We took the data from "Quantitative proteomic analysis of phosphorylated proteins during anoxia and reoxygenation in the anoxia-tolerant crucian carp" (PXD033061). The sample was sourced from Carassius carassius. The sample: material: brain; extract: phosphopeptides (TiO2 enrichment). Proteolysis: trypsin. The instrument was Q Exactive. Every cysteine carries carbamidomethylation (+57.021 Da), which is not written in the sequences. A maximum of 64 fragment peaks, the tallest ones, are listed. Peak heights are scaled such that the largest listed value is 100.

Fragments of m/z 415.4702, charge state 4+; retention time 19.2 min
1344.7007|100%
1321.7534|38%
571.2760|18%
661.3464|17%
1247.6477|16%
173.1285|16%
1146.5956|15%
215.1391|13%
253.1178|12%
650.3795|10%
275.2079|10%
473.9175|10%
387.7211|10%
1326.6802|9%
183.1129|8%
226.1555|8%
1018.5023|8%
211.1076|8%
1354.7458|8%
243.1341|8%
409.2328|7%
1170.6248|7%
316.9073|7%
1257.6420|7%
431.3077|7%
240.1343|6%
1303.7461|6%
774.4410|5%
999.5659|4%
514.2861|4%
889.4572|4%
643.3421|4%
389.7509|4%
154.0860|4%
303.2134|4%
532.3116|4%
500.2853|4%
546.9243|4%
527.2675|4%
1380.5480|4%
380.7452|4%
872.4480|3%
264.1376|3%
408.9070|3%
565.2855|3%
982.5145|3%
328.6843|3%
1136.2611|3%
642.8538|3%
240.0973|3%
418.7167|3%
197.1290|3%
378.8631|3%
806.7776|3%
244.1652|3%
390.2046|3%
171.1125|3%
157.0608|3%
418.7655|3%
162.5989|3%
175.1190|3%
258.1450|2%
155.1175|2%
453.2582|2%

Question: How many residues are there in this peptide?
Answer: Number of residues: 14.

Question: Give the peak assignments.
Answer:
  275.2079 y2
  532.3116 y4
  661.3464 y5
  774.4410 y6
  387.7211 y6++
  889.4572 y7
  1018.5023 y8
  1146.5956 y9
  1247.6477 y10
  1344.7007 y11
  258.1450 y4-NH3++
  643.3421 y5-H2O
  872.4480 y7-NH3
  565.2855 y9-NH3++
  1326.6802 y11-H2O
  215.1391 internal IE-CO
  243.1341 internal IE
  571.2760 internal PTKED

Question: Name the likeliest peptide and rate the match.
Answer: NSLPTKEDIEQEKK - 0.99

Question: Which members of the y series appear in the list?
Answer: y2, y4, y5, y6, y7, y8, y9, y10 and y11.

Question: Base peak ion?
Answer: The peak at m/z 1344.7007 is the ion y11, which here means the last 11 residues (PTKEDIEQEKK), charge 1+.

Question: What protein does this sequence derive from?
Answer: Thymosin beta (LOC113113558, A0A6P6QQA6, Carassius auratus), residues 27 to 40.